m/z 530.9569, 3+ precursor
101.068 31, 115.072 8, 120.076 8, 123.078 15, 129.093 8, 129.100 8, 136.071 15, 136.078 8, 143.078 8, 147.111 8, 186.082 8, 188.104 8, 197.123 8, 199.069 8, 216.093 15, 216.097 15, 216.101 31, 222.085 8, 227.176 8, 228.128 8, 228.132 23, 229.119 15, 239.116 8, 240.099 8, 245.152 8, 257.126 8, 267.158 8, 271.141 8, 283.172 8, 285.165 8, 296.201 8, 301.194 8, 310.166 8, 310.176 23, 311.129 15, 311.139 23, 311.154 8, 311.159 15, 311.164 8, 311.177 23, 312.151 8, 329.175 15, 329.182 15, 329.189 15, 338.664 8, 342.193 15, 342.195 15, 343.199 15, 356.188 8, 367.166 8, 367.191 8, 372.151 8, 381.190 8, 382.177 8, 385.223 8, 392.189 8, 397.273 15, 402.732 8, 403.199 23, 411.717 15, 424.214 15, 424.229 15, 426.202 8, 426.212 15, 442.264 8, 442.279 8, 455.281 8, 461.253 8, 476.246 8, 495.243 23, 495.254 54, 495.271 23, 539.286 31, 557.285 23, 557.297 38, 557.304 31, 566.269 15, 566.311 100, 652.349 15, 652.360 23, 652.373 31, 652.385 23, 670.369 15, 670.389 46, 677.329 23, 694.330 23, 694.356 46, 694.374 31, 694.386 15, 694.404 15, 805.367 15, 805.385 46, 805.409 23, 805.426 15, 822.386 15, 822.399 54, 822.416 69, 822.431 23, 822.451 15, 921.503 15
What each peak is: 136.078 = immonium Y | 147.111 = y1 | 188.104 = a2 | 199.069 = b2-NH3 | 216.097 = b2 | 257.126 = internal AAN | 271.141 = internal QAA | 310.176 = y2 | 311.177 = b3-H2O | 312.151 = b3-NH3 | 329.182 = b3 | 403.199 = y7-NH3(2+) | 411.717 = y7(2+) | 424.214 = y3 | 442.264 = b4 | 495.254 = y4 | 539.286 = b5-H2O | 557.297 = b5 | 652.373 = b6-H2O | 670.369 = b6 | 677.329 = y6-NH3 | 694.356 = y6 | 805.385 = y7-NH3 | 822.416 = y7
Suggested sequence: NTILDIVQQAANYK
Match probability: 99%
Other candidates: none
PTMs: none
Molecular formula: C70H115N19O23
Precursor error: +4.7 ppm
Matched intensity: 32%
Cleavages seen: 11 of 13
From protein: Ribosomal protein eL8/eL30/eS12/Gadd45 domain-containing protein (CHLRE_06g249250v5, A0A2K3DLU5)
Residues: 19-32
Neutral mass: 1589.849 Da
Cleavage: one end was not made by the enzyme
Order not fixed by the main ion series: N1-T2, Q9-A10

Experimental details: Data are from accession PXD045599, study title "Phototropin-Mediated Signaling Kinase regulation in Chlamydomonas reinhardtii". This sample is of Chlamydomonas reinhardtii origin. The protease here was trypsin. Recorded on TripleTOF 5600.